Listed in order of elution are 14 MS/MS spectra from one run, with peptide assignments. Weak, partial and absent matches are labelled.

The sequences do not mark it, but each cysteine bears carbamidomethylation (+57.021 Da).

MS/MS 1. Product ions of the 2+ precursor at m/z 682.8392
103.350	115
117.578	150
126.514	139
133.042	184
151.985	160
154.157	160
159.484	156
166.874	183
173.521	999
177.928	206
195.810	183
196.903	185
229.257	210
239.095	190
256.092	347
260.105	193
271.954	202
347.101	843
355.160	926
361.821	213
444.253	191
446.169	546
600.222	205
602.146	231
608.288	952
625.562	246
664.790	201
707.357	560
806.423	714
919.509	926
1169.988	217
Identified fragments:
608.288: y6
707.357: y7
806.423: y8
919.509: y9
347.101: b3
446.169: b4
260.105: int. CV
133.042: immonium C(cam)
Candidate: DACVIVVGESSTK - probable
PTMs: only the fixed ones; Elemental formula: C56H97N15O22S; Theoretical neutral mass: 1363.6653 Da; Matched intensity: 45%; Bond coverage: 5 of 12; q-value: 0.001; Taxon: Equus caballus; Observed mass: 1363.664 Da

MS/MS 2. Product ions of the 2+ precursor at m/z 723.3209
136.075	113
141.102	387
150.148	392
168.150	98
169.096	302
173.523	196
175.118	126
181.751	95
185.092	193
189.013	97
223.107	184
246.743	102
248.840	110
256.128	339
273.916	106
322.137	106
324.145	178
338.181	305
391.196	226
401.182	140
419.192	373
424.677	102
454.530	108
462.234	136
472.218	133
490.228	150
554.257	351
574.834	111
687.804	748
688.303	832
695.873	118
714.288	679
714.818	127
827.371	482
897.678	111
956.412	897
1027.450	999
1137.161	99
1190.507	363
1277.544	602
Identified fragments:
175.118: y1
338.181: y2
554.257: y4
714.288: y5
827.371: y6
956.412: y7
1027.450: y8
1190.507: y9
1277.544: y10
687.804: y11^2+
169.096: b2
256.128: b3
419.192: b4
490.228: b5
401.182: b4-H2O
472.218: b5-H2O
141.102: a2
391.196: a4
462.234: a5
185.092: int. PS
322.137: int. SYA
136.075: immonium Y
688.303: y11^2+ M+1
Candidate: APSYAELCSEYR - confident
PTMs: only the fixed ones; Elemental formula: C62H92N16O22S; Theoretical neutral mass: 1444.6293 Da; Matched intensity: 79%; Bond coverage: 10 of 11; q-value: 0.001; Taxon: Equus caballus; Observed mass: 1444.627 Da

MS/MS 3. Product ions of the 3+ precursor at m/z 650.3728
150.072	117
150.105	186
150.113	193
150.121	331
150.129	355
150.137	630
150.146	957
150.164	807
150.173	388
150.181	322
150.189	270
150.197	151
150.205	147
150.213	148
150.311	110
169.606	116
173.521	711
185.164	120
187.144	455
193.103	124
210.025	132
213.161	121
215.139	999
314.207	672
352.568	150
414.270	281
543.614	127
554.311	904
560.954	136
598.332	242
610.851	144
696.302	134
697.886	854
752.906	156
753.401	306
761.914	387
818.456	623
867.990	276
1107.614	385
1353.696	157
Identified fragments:
414.270: y4
1107.614: y12
554.311: y12^2+
610.851: y13^2+
697.886: y15^2+
761.914: y16^2+
818.456: y17^2+
867.990: y18^2+
215.139: b2
314.207: b3
752.906: y16-H2O^2+
753.401: y16-NH3^2+
187.144: a2
185.164: int. LV-CO
213.161: int. LV
Candidate: TLVLQSSLPGAEGPGKPGIK - probable
PTMs: none; Elemental formula: C87H149N23O27; Theoretical neutral mass: 1948.0993 Da; Matched intensity: 48%; Bond coverage: 7 of 19; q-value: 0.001; Taxon: Equus caballus; Observed mass: 1948.097 Da

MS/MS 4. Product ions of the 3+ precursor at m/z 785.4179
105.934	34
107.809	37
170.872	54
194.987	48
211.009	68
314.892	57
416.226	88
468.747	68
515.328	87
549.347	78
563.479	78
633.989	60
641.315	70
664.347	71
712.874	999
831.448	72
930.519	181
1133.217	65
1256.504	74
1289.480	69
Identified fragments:
515.328: y5
664.347: y12^2+
712.874: y13^2+
831.448: b8
416.226: b8^2+
930.519: b9
Candidate: GVHLQPQAVPPEEQDTLVAVAR - possible
Observed mass: 2353.232 Da

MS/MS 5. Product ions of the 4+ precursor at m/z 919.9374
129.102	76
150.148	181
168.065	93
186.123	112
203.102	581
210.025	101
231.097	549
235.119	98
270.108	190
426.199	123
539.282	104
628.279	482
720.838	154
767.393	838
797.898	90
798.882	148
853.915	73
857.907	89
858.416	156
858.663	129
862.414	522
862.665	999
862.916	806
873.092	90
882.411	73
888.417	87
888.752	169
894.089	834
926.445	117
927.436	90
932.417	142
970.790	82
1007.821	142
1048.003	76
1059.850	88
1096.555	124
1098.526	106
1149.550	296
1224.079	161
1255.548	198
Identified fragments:
1255.548: y11
628.279: y11^2+
720.838: y13^2+
798.882: y15^2+
927.436: y17^2+
1048.003: y19^2+
894.089: y24^3+
1007.821: y27^3+
1059.850: y29^3+
1149.550: y32^3+
862.414: y32^4+
231.097: b2
129.102: y1-H2O
203.102: a2
270.108: int. PGD
426.199: int. PGDGV
539.282: int. PGDGVL
862.665: y32^4+ M+1
862.916: y32^4+ M+2
Candidate: TEPGDGVLLDPHSTYLQQEGVGKPPEPAEDM(ox)EPK - probable
PTMs: oxidation on M31; Elemental formula: C159H246N40O58S; Theoretical neutral mass: 3675.7250 Da; Matched intensity: 67%; Bond coverage: 9 of 33; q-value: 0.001; Taxon: Equus caballus; Observed mass: 3675.720 Da

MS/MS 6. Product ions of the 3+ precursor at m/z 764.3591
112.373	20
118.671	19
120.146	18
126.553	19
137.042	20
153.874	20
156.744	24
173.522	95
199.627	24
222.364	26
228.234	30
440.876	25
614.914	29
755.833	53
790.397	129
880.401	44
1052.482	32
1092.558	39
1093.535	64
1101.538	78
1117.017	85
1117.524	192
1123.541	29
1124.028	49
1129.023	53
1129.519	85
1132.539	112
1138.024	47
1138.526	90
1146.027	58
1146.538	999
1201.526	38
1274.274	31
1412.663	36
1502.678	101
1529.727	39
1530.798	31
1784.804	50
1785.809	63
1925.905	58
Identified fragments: none made
Candidate: no reliable match
Observed mass: 2290.055 Da

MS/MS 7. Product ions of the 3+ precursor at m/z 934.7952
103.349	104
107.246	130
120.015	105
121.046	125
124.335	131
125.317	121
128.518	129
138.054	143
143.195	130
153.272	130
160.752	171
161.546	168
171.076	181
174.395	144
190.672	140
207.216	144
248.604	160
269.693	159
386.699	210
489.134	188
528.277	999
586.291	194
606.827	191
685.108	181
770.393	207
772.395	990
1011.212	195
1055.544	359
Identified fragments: none made
Candidate: none found
Observed mass: 2801.364 Da

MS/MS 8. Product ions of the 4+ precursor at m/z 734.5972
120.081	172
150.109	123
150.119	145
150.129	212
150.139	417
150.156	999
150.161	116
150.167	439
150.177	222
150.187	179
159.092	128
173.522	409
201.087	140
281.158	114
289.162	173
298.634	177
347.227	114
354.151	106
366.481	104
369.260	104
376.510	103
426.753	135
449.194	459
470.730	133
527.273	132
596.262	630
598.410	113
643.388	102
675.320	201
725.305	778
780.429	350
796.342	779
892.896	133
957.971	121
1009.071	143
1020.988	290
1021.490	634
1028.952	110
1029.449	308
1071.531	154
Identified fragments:
289.162: y2
449.194: y3
596.262: y4
298.634: y4^2+
725.305: y5
796.342: y6
1028.952: y16^2+
780.429: b8
1020.988: b18^2+
354.151: y5-H2O^2+
120.081: immonium F
159.092: immonium W
1021.490: b18^2+ M+1
Candidate: VPGKPDSVVCLENDKWSEVAEFCNR - probable
PTMs: only the fixed ones; Elemental formula: C126H195N35O42S2; Theoretical neutral mass: 2934.3640 Da; Matched intensity: 46%; Bond coverage: 8 of 24; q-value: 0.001; Observed mass: 2934.360 Da

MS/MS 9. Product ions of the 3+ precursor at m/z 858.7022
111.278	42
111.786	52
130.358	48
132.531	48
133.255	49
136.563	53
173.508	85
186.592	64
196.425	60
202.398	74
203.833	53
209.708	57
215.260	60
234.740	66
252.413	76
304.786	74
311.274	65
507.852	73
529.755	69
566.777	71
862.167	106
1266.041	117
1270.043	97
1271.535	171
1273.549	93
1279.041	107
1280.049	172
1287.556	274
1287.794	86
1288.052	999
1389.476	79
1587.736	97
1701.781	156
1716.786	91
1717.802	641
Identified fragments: none made
Candidate: unknown
Observed mass: 2573.085 Da

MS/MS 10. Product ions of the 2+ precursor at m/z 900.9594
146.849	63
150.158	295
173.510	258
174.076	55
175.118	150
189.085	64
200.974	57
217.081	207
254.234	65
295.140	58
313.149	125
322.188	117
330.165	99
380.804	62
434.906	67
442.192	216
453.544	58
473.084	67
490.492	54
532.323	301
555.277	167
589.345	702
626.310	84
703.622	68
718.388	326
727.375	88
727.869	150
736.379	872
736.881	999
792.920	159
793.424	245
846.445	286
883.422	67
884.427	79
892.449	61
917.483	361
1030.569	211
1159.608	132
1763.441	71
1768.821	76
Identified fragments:
175.118: y1
322.188: y2
532.323: y4
589.345: y5
718.388: y6
846.445: y7
917.483: y8
1030.569: y9
1159.608: y10
736.379: y13^2+
792.920: y14^2+
217.081: b2
330.165: b3
884.427: b8
727.375: y13-H2O^2+
727.869: y13-NH3^2+
189.085: a2
892.449: p-NH3^2+
295.140: int. PSQ-H2O
313.149: int. PSQ
442.192: int. PSQE
555.277: int. PSQEL
626.310: int. PSQELA
736.881: y13^2+ M+1
793.424: y14^2+ M+1
Candidate: TDLPSQELAQEGPLFR - confident
PTMs: none; Elemental formula: C79H125N21O27; Theoretical neutral mass: 1799.9054 Da; Matched intensity: 82%; Bond coverage: 11 of 15; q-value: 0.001; Taxon: Equus caballus; Observed mass: 1799.904 Da

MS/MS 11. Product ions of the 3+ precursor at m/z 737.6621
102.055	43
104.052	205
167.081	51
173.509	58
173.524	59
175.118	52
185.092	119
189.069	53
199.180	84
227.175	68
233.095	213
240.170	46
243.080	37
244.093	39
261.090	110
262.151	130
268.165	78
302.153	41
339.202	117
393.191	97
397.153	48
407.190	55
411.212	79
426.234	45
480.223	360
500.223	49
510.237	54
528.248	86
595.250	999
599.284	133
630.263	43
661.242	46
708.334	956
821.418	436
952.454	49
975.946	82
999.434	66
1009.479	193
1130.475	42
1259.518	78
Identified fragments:
175.118: y1
262.151: y2
393.191: y3
480.223: y4
595.250: y5
708.334: y6
821.418: y7
411.212: y7^2+
952.454: y8
1009.479: y9
975.946: y19^2+
261.090: b2
528.248: b5
599.284: b6
1259.518: b13
243.080: b2-H2O
397.153: b4-H2O
510.237: b5-H2O
102.055: a1
233.095: a2
189.069: int. GM
199.180: int. LL-CO
227.175: int. LL
244.093: int. EN
268.165: int. PGL
302.153: int. GML
339.202: int. PGLA
426.234: int. PGLAS
104.052: immonium M
Candidate: EMPGLASSENGEGMLLDSMSR - confident
PTMs: none; Elemental formula: C88H147N25O35S3; Theoretical neutral mass: 2209.9654 Da; Matched intensity: 89%; Bond coverage: 12 of 20; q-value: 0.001; Taxon: Equus caballus; Observed mass: 2209.964 Da

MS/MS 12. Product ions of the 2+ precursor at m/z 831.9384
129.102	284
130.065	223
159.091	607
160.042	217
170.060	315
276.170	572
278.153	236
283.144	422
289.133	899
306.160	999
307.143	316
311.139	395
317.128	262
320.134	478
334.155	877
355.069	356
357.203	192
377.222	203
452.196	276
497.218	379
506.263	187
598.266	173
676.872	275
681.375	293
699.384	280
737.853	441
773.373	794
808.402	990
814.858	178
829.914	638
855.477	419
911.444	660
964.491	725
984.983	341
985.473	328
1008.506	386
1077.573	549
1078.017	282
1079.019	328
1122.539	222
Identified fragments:
307.143: y2
598.266: y4
808.402: y6
964.491: y8
1077.573: y9
676.872: y11^2+
311.139: b2
699.384: b5
855.477: b7
129.102: y1-H2O
289.133: y2-H2O
681.375: b5-H2O
283.144: a2
Candidate: YFFKLGVPIYQCK - probable
PTMs: only the fixed ones; Elemental formula: C82H119N17O18S; Theoretical neutral mass: 1661.8640 Da; Matched intensity: 35%; Bond coverage: 6 of 12; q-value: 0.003; Taxon: Equus caballus; Observed mass: 1661.862 Da

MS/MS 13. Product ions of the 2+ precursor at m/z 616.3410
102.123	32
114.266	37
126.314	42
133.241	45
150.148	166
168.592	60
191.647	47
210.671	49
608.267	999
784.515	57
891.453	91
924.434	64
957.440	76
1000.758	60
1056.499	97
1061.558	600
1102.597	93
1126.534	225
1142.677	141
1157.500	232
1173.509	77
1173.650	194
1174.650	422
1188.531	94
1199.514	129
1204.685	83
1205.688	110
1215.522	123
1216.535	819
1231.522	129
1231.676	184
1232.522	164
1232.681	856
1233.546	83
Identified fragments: none made
Candidate: no peptide assigned
Observed mass: 1230.667 Da

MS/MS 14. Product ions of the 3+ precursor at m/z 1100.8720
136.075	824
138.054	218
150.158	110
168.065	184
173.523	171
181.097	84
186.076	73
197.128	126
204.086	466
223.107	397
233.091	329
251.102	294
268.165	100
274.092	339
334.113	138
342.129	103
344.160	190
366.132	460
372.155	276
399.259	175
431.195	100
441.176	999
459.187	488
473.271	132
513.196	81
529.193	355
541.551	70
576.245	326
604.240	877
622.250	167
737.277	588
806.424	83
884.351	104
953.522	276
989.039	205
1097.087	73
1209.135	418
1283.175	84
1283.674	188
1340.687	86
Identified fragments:
473.271: y4
953.522: y19^2+
989.039: y20^2+
1209.135: y24^2+
372.155: b3
459.187: b4
622.250: b5
737.277: b6
884.351: b7
441.176: b4-H2O
604.240: b5-H2O
181.097: a2
344.160: a3
431.195: a4
223.107: int. YS-CO
233.091: int. YS-H2O
251.102: int. YS
268.165: int. VAP
342.129: int. PED
366.132: int. SYD
513.196: int. SYDF
529.193: int. YSYD
136.075: immonium Y
Candidate: (pyro)-QPYSYDFPEDVAPALGTSLSHLLGATNPTQK - probable
PTMs: cyclisation to pyroglutamate on the N-terminus; Elemental formula: C149H222N36O49; Theoretical neutral mass: 3299.5986 Da; Matched intensity: 73%; Bond coverage: 8 of 30; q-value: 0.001; Taxon: Equus caballus; Observed mass: 3299.594 Da

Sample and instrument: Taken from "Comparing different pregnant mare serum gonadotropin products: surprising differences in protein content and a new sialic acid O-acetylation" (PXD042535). Biological source: Equus caballus. The study compares the protein composition and the site-specific N-glycosylation of four commercial pregnant mare serum gonadotropin (equine chorionic gonadotropin) products by proteomics. Each product is one run, analysed for protein identification and glycopeptides. Conditions of this sample: material: pregnant mare serum gonadotropin product; product: company C. enzyme=trypsin. Which instrument? Q Exactive.